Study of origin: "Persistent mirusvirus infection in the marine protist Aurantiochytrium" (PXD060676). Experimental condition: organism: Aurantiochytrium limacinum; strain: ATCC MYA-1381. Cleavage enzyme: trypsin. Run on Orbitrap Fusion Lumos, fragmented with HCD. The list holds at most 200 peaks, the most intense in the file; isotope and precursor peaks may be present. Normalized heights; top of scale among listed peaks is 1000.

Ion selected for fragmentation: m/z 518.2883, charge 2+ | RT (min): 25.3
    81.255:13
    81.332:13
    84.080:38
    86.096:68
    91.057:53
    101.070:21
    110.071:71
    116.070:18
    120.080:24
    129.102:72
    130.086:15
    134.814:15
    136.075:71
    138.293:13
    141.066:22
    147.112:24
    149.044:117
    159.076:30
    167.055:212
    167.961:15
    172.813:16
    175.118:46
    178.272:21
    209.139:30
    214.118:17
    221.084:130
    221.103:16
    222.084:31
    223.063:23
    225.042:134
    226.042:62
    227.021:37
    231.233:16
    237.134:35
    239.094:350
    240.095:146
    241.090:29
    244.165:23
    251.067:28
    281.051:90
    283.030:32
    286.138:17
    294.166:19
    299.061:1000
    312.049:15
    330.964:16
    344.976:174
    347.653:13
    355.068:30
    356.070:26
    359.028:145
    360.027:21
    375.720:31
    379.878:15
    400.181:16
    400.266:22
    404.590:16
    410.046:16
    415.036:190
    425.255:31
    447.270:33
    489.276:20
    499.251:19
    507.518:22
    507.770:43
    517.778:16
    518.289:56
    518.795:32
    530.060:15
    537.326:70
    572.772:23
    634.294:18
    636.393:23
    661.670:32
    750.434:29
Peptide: ADVNVHRPK (prob. 90%)
Mods: none; Precursor error: -0.1 ppm; Intensity explained: 14%; Cleavages seen: 7 of 8; Measured neutral mass: 1034.562 Da; Cleavage: one end was not made by the enzyme
Ions assigned:
147.11	y1
244.17	y2
400.27	y3
537.33	y4
636.39	y5
750.43	y6
375.72	y6^2
425.26	y7^2
286.14	b3
400.18	b4
499.25	b5
129.10	y1-18
130.09	y1-17
159.08	a2
518.29	precursor^2
84.08	K-17 immonium
110.07	H immonium
518.80	precursor^2 iso1